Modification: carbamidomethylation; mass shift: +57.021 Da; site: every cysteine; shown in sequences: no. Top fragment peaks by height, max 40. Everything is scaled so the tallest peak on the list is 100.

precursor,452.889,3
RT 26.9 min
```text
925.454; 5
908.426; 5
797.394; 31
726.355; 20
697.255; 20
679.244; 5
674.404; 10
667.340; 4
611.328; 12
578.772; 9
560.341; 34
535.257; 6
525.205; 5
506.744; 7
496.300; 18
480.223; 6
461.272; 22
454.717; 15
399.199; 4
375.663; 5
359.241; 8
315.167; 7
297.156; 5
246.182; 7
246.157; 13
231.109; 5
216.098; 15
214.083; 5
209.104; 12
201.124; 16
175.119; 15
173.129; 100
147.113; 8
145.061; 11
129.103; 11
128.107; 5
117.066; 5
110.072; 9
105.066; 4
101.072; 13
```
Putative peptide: SLSGSQADDHIAR
Confidence: 0.99
Modifications: none; Elemental formula: C54H89N19O22; Calculated mass: 1355.6430 Da; Backbone bonds with an ion: 11 of 12; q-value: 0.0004; Species: Mus musculus; Cleavage: one end was not made by the enzyme
Peak labels: 173.129 [a2+] | 797.394 [y7+] | 726.355 [y6+] | 496.300 [y4+] | 201.124 [b2+] | 216.098 [internal-SQ] | 454.717 [y8-NH3++] | 175.119 [y1+] | 246.157 [y2+] | 101.072 [imm(Q)] | 611.328 [y5+] | 145.061 [internal-SG] | 110.072 [imm(H)] | 578.772 [y11++] | 359.241 [y3+] | 506.744 [y9++] | 535.257 [y10++] | 908.426 [y8-NH3+] | 925.454 [y8+] | 117.066 [internal-SG-CO] | 399.199 [y7++]

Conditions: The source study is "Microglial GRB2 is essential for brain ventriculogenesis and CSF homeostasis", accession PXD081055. organism=Mus musculus. Sample details: material: whole brain; genotype: wild type (Grb2 fl/fl control). The digest was prepared with trypsin. Acquisition: HCD on Q Exactive Plus.